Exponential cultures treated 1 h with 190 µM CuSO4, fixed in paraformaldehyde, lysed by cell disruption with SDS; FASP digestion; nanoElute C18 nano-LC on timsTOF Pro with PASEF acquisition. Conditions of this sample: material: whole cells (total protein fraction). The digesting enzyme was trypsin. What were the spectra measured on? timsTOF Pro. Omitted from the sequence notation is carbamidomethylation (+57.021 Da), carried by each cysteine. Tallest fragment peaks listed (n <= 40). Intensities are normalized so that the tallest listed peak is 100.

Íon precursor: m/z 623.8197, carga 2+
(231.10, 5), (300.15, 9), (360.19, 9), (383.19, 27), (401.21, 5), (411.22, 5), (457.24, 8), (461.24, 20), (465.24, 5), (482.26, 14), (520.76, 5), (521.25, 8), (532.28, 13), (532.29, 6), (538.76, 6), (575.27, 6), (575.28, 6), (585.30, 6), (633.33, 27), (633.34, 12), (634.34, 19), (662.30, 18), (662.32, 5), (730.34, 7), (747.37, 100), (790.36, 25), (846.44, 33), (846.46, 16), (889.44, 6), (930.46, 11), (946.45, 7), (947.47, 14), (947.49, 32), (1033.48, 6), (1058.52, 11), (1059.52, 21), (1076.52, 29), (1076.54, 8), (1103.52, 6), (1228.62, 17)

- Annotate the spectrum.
  internal ET 231.10, b3 300.15, y3 360.19, b4-H2O 383.19, b4 401.21, y4 461.24, y9-H2O²⁺ 465.24, b5-H2O 482.26, y5 532.28, y10²⁺ 538.76, y6 633.33, y7-NH3 730.34, y7 747.37, y8 846.44, y9-NH3 930.46, y9 947.49, y10-H2O 1058.52, y10-NH3 1059.52, y10 1076.54

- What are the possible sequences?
  AVETVNTATGQR
Confidence: 0.99
Lower-ranked matches: none

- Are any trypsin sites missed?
  No missed cleavages.

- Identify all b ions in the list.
  b3 and b4.

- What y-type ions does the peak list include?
  y3, y4, y5, y6, y7, y8, y9 and y10.

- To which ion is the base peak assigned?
  Assignment for m/z 747.37: y7, i.e. the last 7 residues (NTATGQR), charge 1+.